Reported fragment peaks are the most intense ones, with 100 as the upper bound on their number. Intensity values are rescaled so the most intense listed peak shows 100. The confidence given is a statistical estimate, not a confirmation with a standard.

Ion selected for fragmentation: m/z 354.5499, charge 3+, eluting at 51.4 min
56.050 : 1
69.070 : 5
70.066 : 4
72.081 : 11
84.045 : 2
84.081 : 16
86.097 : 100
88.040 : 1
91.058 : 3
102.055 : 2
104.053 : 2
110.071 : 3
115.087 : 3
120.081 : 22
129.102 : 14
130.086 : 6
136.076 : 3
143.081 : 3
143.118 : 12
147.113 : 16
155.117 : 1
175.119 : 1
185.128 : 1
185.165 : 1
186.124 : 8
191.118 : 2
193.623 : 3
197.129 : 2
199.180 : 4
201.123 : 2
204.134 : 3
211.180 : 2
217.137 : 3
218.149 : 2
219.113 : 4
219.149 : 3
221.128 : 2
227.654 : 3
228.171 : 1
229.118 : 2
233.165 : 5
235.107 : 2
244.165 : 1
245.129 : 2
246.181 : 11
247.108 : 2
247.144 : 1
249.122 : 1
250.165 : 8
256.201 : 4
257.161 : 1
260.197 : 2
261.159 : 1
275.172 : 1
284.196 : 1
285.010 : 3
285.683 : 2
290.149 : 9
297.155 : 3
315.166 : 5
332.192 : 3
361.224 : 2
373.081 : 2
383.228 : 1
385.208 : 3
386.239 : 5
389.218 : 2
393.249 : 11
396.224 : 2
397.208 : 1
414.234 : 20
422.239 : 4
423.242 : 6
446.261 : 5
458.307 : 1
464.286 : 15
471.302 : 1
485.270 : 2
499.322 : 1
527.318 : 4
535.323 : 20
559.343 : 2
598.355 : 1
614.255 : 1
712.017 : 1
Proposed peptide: GKEVIAAFVK
How sure: 99%
Lower-ranked matches: none close
Elemental formula: C50H84N12O13
Precursor error: -0.2 ppm
Bond coverage: 8 of 9
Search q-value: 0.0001
Protein's organism: Cryptococcus neoformans
Observed mass: 1060.628 Da
Peak labels:
mz,ion
72.08,imm V
84.05,imm E-H2O
84.08,imm K-NH3
86.10,imm L/I
102.06,imm E
115.09,internal AA-CO
120.08,imm F
129.10,y1-H2O+
130.09,y1-NH3+
143.08,internal AA
147.11,y1+
185.13,internal IA
186.12,b2+
191.12,internal AF-CO
197.13,y3++
201.12,internal EV-CO
219.11,internal AF
219.15,internal FV-CO
228.17,y2-H2O+
229.12,internal EV
246.18,y2+
247.14,internal FV
284.20,internal VIA
290.15,internal AAF
297.16,b3-H2O+
315.17,b3+
386.24,a4+
389.22,internal AAFV
393.25,y3+
396.22,b4-H2O+
397.21,b4-NH3+
414.23,b4+
464.29,y4+
499.32,a5+
527.32,b5+
535.32,y5+
598.36,b6+

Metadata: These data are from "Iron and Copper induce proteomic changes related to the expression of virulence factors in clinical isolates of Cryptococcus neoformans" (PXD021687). Species sampled: Cryptococcus neoformans VNI. Recorded for this sample: strain: clinical isolate 2807 (VNI); material: cytoplasmic protein extract of yeast cells; medium: minimal medium. Digested with trypsin. The mass spectrometer used for acquisition was Q Exactive HF.